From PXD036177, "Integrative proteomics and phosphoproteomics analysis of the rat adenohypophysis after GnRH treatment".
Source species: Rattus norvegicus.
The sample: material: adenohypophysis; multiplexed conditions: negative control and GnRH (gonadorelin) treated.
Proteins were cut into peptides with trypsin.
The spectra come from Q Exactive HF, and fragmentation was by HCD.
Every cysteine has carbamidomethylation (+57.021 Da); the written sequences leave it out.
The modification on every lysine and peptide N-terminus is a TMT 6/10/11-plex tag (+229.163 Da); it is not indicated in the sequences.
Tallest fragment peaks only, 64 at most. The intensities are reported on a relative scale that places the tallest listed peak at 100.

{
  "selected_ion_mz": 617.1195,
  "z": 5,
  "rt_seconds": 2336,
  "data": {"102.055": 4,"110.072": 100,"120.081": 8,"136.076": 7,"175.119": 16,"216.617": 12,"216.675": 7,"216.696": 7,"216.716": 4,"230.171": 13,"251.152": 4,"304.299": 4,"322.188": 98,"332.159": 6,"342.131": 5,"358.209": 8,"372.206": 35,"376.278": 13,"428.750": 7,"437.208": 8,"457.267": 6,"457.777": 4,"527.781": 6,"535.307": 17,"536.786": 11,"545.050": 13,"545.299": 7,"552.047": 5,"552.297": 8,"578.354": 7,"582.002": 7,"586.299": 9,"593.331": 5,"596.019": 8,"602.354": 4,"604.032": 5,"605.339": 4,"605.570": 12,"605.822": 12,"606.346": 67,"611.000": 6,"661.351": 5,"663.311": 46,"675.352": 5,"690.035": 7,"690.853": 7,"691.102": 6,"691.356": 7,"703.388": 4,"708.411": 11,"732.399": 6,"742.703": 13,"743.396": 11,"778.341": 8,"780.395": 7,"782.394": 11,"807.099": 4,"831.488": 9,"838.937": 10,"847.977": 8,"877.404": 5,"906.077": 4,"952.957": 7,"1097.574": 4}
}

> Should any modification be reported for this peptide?
Yes, deamidation on N20.

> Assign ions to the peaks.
{"y1": 175.119, "y2": 322.188, "y3": 437.208, "y5": 663.311, "y5++": 332.159, "y6": 778.341, "y7": 877.404, "y16+++": 742.703, "y17+++": 780.395, "b3": 535.307, "b4": 606.346, "b5": 743.396, "b5++": 372.206, "b6++": 428.750, "b8++": 536.786, "b9++": 593.331, "b14+++": 690.035, "b17+++": 807.099, "b8-H2O++": 527.781, "a4": 578.354, "int. HL": 251.152, "int. DPE": 342.131, "immonium E": 102.055, "immonium H": 110.072, "immonium F": 120.081, "intact tag": 230.171}

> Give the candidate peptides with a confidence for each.
GTFAHLSELHCDKLHVDPEN[Deamidated]FR, 99%

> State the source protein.
Hemoglobin subunit beta-2 (P11517), residues 84 to 105; the same sequence is also encoded elsewhere (other genes: 2).

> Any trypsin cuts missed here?
Count: 1. Location: after K13.

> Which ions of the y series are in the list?
y1, y2, y3, y5, y6, y7, y16 and y17.